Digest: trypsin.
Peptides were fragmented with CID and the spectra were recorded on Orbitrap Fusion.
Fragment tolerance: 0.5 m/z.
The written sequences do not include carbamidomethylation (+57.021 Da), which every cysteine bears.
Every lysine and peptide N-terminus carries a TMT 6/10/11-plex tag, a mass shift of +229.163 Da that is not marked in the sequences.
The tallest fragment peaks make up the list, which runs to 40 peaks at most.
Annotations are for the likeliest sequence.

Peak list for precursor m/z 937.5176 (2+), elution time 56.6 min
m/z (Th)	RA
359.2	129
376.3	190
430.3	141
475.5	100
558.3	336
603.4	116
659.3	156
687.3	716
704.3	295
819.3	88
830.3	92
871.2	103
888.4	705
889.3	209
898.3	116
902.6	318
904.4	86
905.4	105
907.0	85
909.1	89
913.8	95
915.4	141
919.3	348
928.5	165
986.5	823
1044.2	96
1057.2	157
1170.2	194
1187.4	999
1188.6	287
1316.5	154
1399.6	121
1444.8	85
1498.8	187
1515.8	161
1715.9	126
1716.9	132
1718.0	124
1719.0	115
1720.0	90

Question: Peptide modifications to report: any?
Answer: No, nothing to report.

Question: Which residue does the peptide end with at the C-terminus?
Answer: Lysine, written K.

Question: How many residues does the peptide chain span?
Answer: Residues: 13.

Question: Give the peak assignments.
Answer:
m/z 376.3: y1 +K
m/z 475.5: y2 +V
m/z 603.4: y3 +Q
m/z 704.3: y4 +T
m/z 888.4: y6 +AI
m/z 1187.4: y9 +PSD
m/z 1316.5: y10 +E
m/z 1444.8: y11 +Q
m/z 1515.8: y12 +A
m/z 359.2: b1 +E
m/z 430.3: b2 +A
m/z 558.3: b3 +Q
m/z 687.3: b4 +E
m/z 871.2: b6 +PS
m/z 986.5: b7 +D
m/z 1057.2: b8 +A
m/z 1399.6: b11 +ITQ
m/z 659.3: a4
m/z 1498.8: b12 or y12-NH3
m/z 928.5: parent-H2O 2+
m/z 889.3: y6 isotope
m/z 1188.6: y9 isotope

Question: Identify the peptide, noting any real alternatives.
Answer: EAQEPSDAITQVK, probability 0.99